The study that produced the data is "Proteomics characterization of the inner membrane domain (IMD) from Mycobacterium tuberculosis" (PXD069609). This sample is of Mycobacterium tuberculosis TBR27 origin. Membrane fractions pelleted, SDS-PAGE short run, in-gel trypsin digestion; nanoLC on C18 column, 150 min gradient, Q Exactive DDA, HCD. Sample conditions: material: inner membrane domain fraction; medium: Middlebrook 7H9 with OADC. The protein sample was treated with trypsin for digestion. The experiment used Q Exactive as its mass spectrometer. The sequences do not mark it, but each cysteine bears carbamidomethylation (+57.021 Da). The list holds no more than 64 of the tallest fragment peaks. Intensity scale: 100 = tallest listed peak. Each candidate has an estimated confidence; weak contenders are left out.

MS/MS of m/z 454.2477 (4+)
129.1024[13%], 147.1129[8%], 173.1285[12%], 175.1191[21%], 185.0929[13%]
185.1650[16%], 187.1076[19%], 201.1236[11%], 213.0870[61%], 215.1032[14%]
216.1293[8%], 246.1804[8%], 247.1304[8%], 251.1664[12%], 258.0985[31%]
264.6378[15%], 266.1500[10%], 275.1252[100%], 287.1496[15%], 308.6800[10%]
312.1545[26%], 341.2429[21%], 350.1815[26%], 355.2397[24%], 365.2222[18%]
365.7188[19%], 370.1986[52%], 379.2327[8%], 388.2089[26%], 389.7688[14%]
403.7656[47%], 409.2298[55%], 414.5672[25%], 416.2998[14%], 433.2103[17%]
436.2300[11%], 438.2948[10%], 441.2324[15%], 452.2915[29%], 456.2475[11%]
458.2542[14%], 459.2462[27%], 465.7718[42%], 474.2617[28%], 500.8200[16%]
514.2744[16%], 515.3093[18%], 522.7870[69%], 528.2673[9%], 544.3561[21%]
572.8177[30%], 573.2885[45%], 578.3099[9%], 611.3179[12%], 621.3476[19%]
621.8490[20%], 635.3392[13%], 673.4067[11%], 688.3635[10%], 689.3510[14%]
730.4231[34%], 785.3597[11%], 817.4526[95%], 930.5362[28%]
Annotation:
| m/z | ion |
|---|---|
| 129.1024 | y1-H2O |
| 147.1129 | y1 |
| 173.1285 | LS-CO internal |
| 185.0929 | PD-CO internal |
| 187.1076 | DV-CO internal |
| 201.1236 | LS internal |
| 213.0870 | PD internal |
| 215.1032 | DV internal |
| 247.1304 | a2 |
| 275.1252 | b2 |
| 287.1496 | b5 2+ |
| 312.1545 | PDV internal |
| 365.7188 | y6 2+ |
| 370.1986 | b3-H2O |
| 388.2089 | b3 |
| 409.2298 | y7 2+ |
| 414.5672 | y11 3+ |
| 416.2998 | y3 |
| 436.2300 | HLAN internal |
| 441.2324 | b4-H2O |
| 459.2462 | b4 |
| 465.7718 | y8 2+ |
| 515.3093 | y9 2+ |
| 544.3561 | y4 |
| 572.8177 | y10 2+ |
| 573.2885 | b5 |
| 621.3476 | y11 2+ |
| 621.8490 | y11 2+ isotope |
| 673.4067 | y5 |
| 730.4231 | y6 |
| 817.4526 | y7 |
| 930.5362 | y8 |
What it could be:
#1 HHLANPDVLSGEQLRK (99%)
Modifications: none | Molecular formula: C78H128N26O24 | Theoretical neutral mass: 1812.9595 Da | Precursor mass error: +1.2 ppm | Bond coverage: 13 of 15 | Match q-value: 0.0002 | Order not shown by the fragments: L14-R15